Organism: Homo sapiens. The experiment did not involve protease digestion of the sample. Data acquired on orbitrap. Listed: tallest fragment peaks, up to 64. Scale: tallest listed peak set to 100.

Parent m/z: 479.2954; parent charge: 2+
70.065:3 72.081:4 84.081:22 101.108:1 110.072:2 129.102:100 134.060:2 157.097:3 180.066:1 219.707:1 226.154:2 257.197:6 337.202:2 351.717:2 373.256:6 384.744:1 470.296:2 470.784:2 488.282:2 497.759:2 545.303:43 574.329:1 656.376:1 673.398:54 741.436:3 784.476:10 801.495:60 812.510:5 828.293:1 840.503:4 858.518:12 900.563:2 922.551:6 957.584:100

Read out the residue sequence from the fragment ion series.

The uncharged mass of the precursor at m/z 479.2954 (2+) is 956.576 Da.

The y ladder begins at 19.018 (water plus a proton) and is read from the C-terminus:
y(n) 373.256: +354.238 = a gap, not read here
y(n) 488.282: +115.026 = D
y(n) 545.303: +57.021 = G
y(n) 673.398: +128.095 = K
y(n) 801.495: +128.097 = K
y(n) 900.563: +99.068 = V
The whole peptide (MH+) lies 57.02 above the last y ion, matching G

b series, read from the N-terminus, beginning at a proton (1.007):
b(n) 157.097: +156.090 = tentatively R, or G + V, order unknown
b(n) 741.436: +584.339 = a gap, not read here
b(n) 840.503: +99.067 = V
From the end of the b ladder to the whole peptide (MH+, less water): 99.07 = V

Across the two ladders, b 741.436 to the complement of y 373.256: 156.10 = R

Assigned peptide GVKKGDRVV, theoretical mass 956.577 Da.

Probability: 0.99
Ions assigned:
- 72.08: Imm-V
- 84.08: Imm-K-17
- 101.11: Imm-K
- 129.10: a2
- 157.10: b2
- 257.20: a3
- 337.20: y6^2
- 373.26: y3
- 470.78: precursor-17^2
- 488.28: y4
- 545.30: y5
- 656.38: y6-17
- 673.40: y6
- 741.44: b7
- 801.50: y7
- 812.51: a8
- 840.50: b8
- 900.56: y8
- 957.58: precursor